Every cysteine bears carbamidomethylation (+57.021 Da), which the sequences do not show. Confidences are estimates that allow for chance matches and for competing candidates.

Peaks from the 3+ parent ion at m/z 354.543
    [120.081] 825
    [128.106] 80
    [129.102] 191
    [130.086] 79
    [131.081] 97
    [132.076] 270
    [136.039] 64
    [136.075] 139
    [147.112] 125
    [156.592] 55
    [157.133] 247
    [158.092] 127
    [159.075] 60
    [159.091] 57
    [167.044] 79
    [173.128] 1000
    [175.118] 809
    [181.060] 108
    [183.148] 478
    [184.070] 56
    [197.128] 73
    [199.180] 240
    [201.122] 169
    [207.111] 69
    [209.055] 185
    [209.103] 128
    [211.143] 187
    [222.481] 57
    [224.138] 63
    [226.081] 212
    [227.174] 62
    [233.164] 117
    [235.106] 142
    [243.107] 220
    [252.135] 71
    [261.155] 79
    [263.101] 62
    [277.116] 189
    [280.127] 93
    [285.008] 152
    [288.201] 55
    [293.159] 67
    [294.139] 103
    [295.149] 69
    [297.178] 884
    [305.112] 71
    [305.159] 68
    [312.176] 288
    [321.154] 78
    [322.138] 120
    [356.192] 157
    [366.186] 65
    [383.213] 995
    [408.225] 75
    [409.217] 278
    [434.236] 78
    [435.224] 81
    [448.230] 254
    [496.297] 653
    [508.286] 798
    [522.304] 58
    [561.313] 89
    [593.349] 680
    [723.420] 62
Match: NQLLPLAHR (99%)
Mods: none; Monoisotopic mass: 1060.6142 Da; Intensity explained: 38%; Backbone bonds with an ion: 7 of 8; Source protein: TELO2-interacting protein 1 homolog (Tti1, Q91V83); Protein positions: 896-904; Taxon: Mus musculus
What each peak is:
    [120.081] 825 n/a
    [128.106] 80 n/a
    [129.102] 191 n/a
    [130.086] 79 n/a
    [131.081] 97 n/a
    [132.076] 270 n/a
    [136.039] 64 n/a
    [136.075] 139 n/a
    [147.112] 125 n/a
    [156.592] 55 y2^2+
    [157.133] 247 n/a
    [158.092] 127 y1-NH3
    [159.075] 60 n/a
    [159.091] 57 n/a
    [167.044] 79 n/a
    [173.128] 1000 n/a
    [175.118] 809 y1
    [181.060] 108 n/a
    [183.148] 478 n/a
    [184.070] 56 n/a
    [197.128] 73 n/a
    [199.180] 240 n/a
    [201.122] 169 n/a
    [207.111] 69 n/a
    [209.055] 185 n/a
    [209.103] 128 n/a
    [211.143] 187 n/a
    [222.481] 57 n/a
    [224.138] 63 n/a
    [226.081] 212 b2-NH3
    [227.174] 62 n/a
    [233.164] 117 n/a
    [235.106] 142 n/a
    [243.107] 220 b2
    [252.135] 71 n/a
    [261.155] 79 n/a
    [263.101] 62 n/a
    [277.116] 189 n/a
    [280.127] 93 n/a
    [285.008] 152 n/a
    [288.201] 55 n/a
    [293.159] 67 n/a
    [294.139] 103 n/a
    [295.149] 69 y2-NH3
    [297.178] 884 y5^2+
    [305.112] 71 n/a
    [305.159] 68 n/a
    [312.176] 288 y2
    [321.154] 78 n/a
    [322.138] 120 n/a
    [356.192] 157 b3
    [366.186] 65 y3-NH3
    [383.213] 995 y3
    [408.225] 75 n/a
    [409.217] 278 n/a
    [434.236] 78 n/a
    [435.224] 81 n/a
    [448.230] 254 n/a
    [496.297] 653 y4
    [508.286] 798 n/a
    [522.304] 58 n/a
    [561.313] 89 n/a
    [593.349] 680 y5
    [723.420] 62 n/a

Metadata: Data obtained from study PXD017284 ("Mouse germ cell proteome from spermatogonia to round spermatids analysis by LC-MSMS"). The sample was obtained from Mus musculus. Sample conditions: material: male germ cells; fraction: fraction 5. The digest was prepared with trypsin. Precursors were fragmented using HCD; instrument: Q Exactive HF.